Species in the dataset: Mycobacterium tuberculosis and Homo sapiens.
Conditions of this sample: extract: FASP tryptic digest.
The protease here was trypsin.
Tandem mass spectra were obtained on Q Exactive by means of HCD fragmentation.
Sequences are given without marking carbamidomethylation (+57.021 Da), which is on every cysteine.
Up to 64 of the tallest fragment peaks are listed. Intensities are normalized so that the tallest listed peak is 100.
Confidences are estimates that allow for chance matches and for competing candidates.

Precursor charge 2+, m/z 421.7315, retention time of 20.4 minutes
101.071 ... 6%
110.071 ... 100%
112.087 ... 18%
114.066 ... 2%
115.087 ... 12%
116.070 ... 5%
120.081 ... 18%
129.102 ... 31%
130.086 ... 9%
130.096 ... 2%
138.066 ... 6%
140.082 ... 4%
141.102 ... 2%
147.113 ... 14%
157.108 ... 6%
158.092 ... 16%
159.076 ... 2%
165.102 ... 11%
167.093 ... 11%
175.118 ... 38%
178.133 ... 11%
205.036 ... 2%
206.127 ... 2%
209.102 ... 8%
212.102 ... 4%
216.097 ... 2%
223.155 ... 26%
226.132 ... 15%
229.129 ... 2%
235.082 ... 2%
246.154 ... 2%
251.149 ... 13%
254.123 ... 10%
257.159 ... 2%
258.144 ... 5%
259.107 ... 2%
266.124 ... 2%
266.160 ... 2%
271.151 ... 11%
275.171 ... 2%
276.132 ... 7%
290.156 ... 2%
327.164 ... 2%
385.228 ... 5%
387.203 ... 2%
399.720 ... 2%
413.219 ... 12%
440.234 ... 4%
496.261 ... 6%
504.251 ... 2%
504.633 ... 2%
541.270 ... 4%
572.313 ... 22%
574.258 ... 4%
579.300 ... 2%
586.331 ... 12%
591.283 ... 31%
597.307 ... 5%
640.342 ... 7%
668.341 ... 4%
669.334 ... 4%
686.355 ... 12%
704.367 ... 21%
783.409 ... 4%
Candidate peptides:
1) RNPQTAR [very strong]
Modifications: none
Molecular formula: C33H59N15O11
Bond coverage: 5 of 6
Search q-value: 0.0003
Source protein: Pyruvate kinase PKM (PKM, P14618)
Position in protein: 455-461
Protein's organism: Homo sapiens
Observed mass: 841.448 Da
Order not fixed by the main ion series: P3-Q4
Peak annotations:
101.071 → imm(Q)
112.087 → imm(R-NH3)
157.108 → y1-H2O
158.092 → y1-NH3
175.118 → y1
229.129 → y2-NH3
246.154 → y2
254.123 → b2-NH3
271.151 → b2
290.156 → b5-H2O 2+
327.164 → internal PQT
413.219 → parent-NH3 2+
496.261 → b4
572.313 → y5
579.300 → b5-H2O
597.307 → b5
668.341 → b6
669.334 → y6-NH3
686.355 → y6